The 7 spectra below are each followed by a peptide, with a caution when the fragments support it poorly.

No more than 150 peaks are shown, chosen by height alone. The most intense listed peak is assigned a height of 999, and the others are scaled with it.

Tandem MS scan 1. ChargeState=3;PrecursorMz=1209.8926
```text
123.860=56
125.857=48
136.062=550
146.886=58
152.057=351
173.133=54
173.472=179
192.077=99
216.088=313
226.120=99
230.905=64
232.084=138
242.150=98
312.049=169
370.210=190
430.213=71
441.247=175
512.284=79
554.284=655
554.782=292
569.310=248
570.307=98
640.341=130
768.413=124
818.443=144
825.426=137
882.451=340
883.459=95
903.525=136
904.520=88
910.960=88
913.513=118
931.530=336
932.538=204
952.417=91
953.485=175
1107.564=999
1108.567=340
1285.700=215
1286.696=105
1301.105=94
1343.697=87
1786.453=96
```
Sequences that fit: unknown

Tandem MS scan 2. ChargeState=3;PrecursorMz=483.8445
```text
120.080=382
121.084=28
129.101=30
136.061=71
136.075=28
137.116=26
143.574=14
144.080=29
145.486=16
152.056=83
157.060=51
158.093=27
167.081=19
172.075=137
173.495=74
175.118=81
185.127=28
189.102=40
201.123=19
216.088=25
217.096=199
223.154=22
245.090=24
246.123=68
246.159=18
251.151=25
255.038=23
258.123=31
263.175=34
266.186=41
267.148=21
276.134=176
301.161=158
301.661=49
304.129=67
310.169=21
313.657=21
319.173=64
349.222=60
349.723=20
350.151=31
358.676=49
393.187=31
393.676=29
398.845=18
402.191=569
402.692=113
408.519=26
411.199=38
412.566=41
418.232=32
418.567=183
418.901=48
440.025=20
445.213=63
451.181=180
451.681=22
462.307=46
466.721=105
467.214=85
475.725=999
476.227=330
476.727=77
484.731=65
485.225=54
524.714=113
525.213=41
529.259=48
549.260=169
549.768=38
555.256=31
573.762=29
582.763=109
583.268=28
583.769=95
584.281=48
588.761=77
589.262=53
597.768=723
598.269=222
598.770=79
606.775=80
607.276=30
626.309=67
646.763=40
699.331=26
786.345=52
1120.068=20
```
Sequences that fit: {"S[+79.9663]SFFSDRGS[+79.9663]GSR": "45%", "SS[+79.9663]FFSDRGS[+79.9663]GSR": "40%"}
Marked peaks for the first candidate:
120.08  immonium F
121.08  immonium F isotope
157.06  b2-H3PO4
158.09  y1-NH3
175.12  y1
255.04  b2
301.16  y3-H2O
304.13  b3-H3PO4
319.17  y3
350.15  y6++
358.68  y7-H3PO4++
402.19  y8-H3PO4++
402.69  y8-H3PO4++ isotope
445.21  y5-H3PO4
451.18  y8++
451.68  y8++ isotope
475.73  y9-H3PO4++
476.23  y9-H3PO4++ isotope
476.73  y9-H3PO4++ 2nd isotope
524.71  y9++
525.21  y9++ isotope
549.26  y10-H3PO4++
549.77  y10-H3PO4++ isotope

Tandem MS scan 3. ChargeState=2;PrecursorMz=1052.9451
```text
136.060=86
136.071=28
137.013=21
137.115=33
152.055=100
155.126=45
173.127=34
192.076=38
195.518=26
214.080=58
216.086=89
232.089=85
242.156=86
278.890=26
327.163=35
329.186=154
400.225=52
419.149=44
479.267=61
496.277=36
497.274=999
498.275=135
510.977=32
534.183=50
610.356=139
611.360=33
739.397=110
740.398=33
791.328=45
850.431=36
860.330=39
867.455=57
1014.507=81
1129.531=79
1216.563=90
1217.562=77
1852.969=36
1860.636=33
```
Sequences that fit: {"SGSLDDS[+79.9663]FSDFQELPASSK[+8.0142]": "80%", "SGS[+79.9663]LDDSFSDFQELPASSK[+8.0142]": "10%"}
Marked peaks for the first candidate:
137.12  y1-H2O
155.13  y1
214.08  b3-H2O
232.09  b3
242.16  y2
327.16  b4-H2O
329.19  y3
400.23  y4
479.27  y5-H2O
497.27  y5
498.28  y5 isotope
610.36  y6
611.36  y6 isotope
739.40  y7
740.40  y7 isotope
850.43  y8-NH3
867.46  y8
1014.51  y9
1129.53  y10
1216.56  y11
1217.56  y11 isotope

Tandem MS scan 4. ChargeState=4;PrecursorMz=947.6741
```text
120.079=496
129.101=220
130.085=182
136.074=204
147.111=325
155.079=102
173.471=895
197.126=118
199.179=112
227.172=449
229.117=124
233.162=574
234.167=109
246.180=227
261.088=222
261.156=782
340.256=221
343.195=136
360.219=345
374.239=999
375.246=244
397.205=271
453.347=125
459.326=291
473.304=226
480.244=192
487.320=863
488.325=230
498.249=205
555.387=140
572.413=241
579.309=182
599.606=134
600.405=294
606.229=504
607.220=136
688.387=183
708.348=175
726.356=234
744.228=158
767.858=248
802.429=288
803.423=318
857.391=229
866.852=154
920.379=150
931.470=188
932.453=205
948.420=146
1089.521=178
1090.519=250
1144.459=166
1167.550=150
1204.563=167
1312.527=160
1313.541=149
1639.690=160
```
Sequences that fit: not identified

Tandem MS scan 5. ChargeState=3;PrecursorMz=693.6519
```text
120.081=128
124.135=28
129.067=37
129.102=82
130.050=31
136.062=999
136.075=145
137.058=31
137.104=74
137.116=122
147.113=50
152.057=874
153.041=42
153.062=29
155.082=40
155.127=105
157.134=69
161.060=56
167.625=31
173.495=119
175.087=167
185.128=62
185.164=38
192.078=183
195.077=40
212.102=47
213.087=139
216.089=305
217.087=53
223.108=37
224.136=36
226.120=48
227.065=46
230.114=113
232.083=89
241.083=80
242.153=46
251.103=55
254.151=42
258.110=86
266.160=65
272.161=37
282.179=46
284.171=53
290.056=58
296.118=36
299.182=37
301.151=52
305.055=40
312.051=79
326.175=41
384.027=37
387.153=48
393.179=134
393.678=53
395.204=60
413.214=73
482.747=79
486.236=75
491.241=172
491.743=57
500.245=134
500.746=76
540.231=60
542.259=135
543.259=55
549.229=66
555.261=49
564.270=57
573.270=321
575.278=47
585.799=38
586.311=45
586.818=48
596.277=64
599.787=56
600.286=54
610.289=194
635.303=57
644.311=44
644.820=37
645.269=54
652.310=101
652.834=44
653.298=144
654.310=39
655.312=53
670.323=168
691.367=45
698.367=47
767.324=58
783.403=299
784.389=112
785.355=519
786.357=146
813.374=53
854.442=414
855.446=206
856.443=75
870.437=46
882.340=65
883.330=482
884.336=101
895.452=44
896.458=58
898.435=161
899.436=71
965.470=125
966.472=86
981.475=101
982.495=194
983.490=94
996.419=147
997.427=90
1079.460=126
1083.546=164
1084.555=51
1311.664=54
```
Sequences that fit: {"R[+10.0083]SYSS[+79.9663]PDITQAIQEEEK[+8.0142]": "65%", "R[+10.0083]SYS[+79.9663]SPDITQAIQEEEK[+8.0142]": "35%"}
Marked peaks for the first candidate:
136.08  immonium Y
137.12  y1-H2O
155.13  y1
157.13  int AI-CO
185.13  int AI
212.10  int TQ-H2O
213.09  int PD
223.11  int SY-CO
230.11  int TQ
242.15  int IQ
251.10  int SY
254.15  b2
258.11  int QE
266.16  y2-H2O
284.17  y2
301.15  int TQA
326.18  int PDI
387.15  int QEE
393.18  b7-H3PO4++
393.68  b7-H3PO4++ isotope
395.20  y3-H2O
413.21  y3
482.75  y8-H2O++
486.24  b4-H2O
500.25  b9-H3PO4++
500.75  b9-H3PO4++ isotope
540.23  b9-H2O++
542.26  y4
543.26  y4 isotope
549.23  b9++
564.27  b10-H3PO4++
573.27  b5-H3PO4
599.79  b11-H3PO4++
600.29  b11-H3PO4++ isotope
652.31  y5-H2O
653.30  y5-NH3
654.31  y5-NH3 isotope
670.32  y5
783.40  y6
785.36  b7-H3PO4
786.36  b7-H3PO4 isotope
854.44  y7
855.45  y7 isotope
856.44  y7 2nd isotope
883.33  b7
884.34  b7 isotope
898.44  b8-H3PO4
899.44  b8-H3PO4 isotope
965.47  y8-NH3
966.47  y8-NH3 isotope
982.50  y8
983.49  y8 isotope
996.42  b8
997.43  b8 isotope
1079.46  b9-H2O
1083.55  y9
1084.56  y9 isotope
1311.66  y11

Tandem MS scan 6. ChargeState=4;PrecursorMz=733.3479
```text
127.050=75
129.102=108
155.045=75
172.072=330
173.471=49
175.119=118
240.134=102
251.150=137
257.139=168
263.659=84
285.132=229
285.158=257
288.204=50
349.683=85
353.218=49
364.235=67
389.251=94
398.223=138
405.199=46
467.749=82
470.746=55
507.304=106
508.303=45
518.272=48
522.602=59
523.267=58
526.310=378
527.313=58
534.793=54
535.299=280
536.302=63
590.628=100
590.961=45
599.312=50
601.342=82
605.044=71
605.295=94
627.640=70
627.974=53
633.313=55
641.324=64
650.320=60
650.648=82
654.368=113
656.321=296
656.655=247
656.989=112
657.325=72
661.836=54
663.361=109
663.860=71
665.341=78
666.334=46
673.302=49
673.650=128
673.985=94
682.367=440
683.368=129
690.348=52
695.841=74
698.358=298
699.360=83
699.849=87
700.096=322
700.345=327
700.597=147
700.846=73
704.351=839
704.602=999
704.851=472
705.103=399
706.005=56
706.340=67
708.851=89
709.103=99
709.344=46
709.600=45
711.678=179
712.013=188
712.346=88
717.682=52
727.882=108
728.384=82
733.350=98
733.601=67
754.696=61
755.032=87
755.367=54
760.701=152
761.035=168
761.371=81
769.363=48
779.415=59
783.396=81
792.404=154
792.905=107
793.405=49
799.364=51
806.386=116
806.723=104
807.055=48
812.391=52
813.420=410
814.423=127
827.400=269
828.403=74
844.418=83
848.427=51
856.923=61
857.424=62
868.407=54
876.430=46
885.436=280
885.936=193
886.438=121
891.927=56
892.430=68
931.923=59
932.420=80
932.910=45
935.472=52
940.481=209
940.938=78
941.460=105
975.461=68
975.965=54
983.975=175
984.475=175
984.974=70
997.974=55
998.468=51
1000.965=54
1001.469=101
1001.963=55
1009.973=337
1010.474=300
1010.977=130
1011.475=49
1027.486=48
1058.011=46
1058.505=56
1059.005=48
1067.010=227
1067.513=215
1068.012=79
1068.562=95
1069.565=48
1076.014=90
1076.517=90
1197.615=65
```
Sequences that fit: {"GNLLHFPSS[+79.9663]QGEEEKEKLEGDHTIR": "75%", "GNLLHFPS[+79.9663]SQGEEEKEKLEGDHTIR": "25%"}
Marked peaks for the first candidate:
155.05  b2-NH3
172.07  b2
175.12  y1
251.15  int LH
257.14  int HF-CO
263.66  y4++
285.13  int HF
285.16  b3
288.20  y2
349.68  y6++
364.24  int LLH
389.25  y3
398.22  int LHF
405.20  y7-H2O++
470.75  y8++
507.30  a5
508.30  y4-H2O
518.27  b5-NH3
526.31  y4
527.31  y4 isotope
534.79  y9++
535.30  b5
536.30  b5 isotope
590.63  y15+++
590.96  y15+++ isotope
599.31  y10++
633.31  y16+++
654.37  a6
663.36  y11++
663.86  y11++ isotope
665.34  b6-NH3
666.33  b6-NH3 isotope
682.37  b6
683.37  b6 isotope
698.36  y6
699.36  y6 isotope
708.85  parent-H3PO4++++
709.10  parent-H3PO4++++ isotope
709.34  parent-H3PO4++++ 2nd isotope
709.60  parent-H3PO4++++ 3rd isotope
727.88  y12++
728.38  y12++ isotope
733.35  parent++++
733.60  parent++++ isotope
779.42  b7
783.40  y13-H2O++
792.40  y13++
792.91  y13++ isotope
793.41  y13++ 2nd isotope
799.36  y20+++
827.40  y7
828.40  y7 isotope
856.92  y14++
857.42  y14++ isotope
876.43  y15-H2O++
885.44  y15++
885.94  y15++ isotope
886.44  y15++ 2nd isotope
935.47  b9-H3PO4
940.48  y8
983.98  y17-H3PO4++
984.48  y17-H3PO4++ isotope
984.97  y17-H3PO4++ 2nd isotope
1027.49  y18-H3PO4++
1076.01  y19-H3PO4++
1076.52  y19-H3PO4++ isotope
1197.62  y10

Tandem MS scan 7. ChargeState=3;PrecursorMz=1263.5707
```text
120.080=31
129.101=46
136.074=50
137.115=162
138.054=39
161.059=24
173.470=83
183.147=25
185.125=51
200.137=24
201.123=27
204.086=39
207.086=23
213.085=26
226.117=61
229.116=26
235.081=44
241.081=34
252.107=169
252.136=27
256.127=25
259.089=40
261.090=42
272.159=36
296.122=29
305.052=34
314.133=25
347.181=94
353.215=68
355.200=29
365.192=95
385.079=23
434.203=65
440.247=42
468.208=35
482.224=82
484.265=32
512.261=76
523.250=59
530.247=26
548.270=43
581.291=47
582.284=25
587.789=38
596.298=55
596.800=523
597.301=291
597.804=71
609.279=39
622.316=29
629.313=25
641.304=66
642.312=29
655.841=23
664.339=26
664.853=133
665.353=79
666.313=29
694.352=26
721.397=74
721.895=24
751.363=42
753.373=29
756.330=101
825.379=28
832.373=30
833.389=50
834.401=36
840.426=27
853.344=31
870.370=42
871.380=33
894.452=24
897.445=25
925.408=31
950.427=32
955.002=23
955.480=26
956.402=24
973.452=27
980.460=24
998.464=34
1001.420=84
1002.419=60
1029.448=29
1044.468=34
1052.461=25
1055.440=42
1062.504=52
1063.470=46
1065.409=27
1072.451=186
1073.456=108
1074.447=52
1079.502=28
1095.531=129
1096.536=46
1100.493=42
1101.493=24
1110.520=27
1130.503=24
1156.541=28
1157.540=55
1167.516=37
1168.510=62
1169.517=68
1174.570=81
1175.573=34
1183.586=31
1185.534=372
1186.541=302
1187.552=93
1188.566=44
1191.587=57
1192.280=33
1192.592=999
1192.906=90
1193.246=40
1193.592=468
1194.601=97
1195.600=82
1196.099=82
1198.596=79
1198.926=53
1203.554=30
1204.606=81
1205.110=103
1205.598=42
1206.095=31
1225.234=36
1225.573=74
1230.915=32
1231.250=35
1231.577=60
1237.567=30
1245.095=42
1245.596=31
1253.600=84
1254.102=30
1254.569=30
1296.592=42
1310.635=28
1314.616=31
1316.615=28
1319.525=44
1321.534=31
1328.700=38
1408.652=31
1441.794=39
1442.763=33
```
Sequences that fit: {"HNLFEDNMALPSES[+79.9663]VSS[+79.9663]LTDLK[+8.0142]PPTGSNQASPAR[+10.0083]": "20%", "HNLFEDNMALPS[+79.9663]ESVSS[+79.9663]LTDLK[+8.0142]PPTGSNQASPAR[+10.0083]": "15%", "HNLFEDNMALPS[+79.9663]ESVS[+79.9663]SLTDLK[+8.0142]PPTGSNQASPAR[+10.0083]": "15%", "HNLFEDNMALPSES[+79.9663]VS[+79.9663]SLTDLK[+8.0142]PPTGSNQASPAR[+10.0083]": "15%"}
Marked peaks for the first candidate:
120.08  immonium F
185.13  y1
201.12  int DL-CO
229.12  int DL
235.08  b2-NH3
252.11  b2
256.13  int PTG
296.12  int PSE-H2O
314.13  int PSE
347.18  b3-H2O
353.22  y3
365.19  b3
440.25  y4
484.27  a4
512.26  b4
548.27  y11++
587.79  y12-H2O++
596.80  y12++
597.30  y12++ isotope
597.80  y12++ 2nd isotope
622.32  y6-NH3
641.30  b5
642.31  b5 isotope
655.84  y13-H2O++
664.85  y13++
665.35  y13++ isotope
721.40  y14++
721.90  y14++ isotope
753.37  y7
756.33  b6
840.43  y8
853.34  b7-NH3
870.37  b7
871.38  b7 isotope
897.45  y9
980.46  y10-H2O
1001.42  b8
1002.42  b8 isotope
1044.47  a9
1072.45  b9
1073.46  b9 isotope
1074.45  b9 2nd isotope
1095.53  y11
1096.54  y11 isotope
1157.54  a10
1167.52  b10-H2O
1168.51  b10-NH3
1169.52  b10-NH3 isotope
1174.57  y12-H2O
1175.57  y12-H2O isotope
1185.53  b10
1186.54  b10 isotope
1187.55  b10 2nd isotope
1188.57  b10 3rd isotope
1192.59  y12
1193.59  y12 isotope
1194.60  y12 2nd isotope
1195.60  y12 3rd isotope
1230.92  parent-H3PO4+++
1231.25  parent-H3PO4+++ isotope
1231.58  parent-H3PO4+++ 2nd isotope
1253.60  y24-H3PO4++
1254.10  y24-H3PO4++ isotope
1328.70  y13
1441.79  y14

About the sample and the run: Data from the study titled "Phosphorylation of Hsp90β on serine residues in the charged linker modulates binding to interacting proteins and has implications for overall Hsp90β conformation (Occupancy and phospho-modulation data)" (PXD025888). The sample under study is from Homo sapiens. MS used: Orbitrap Fusion.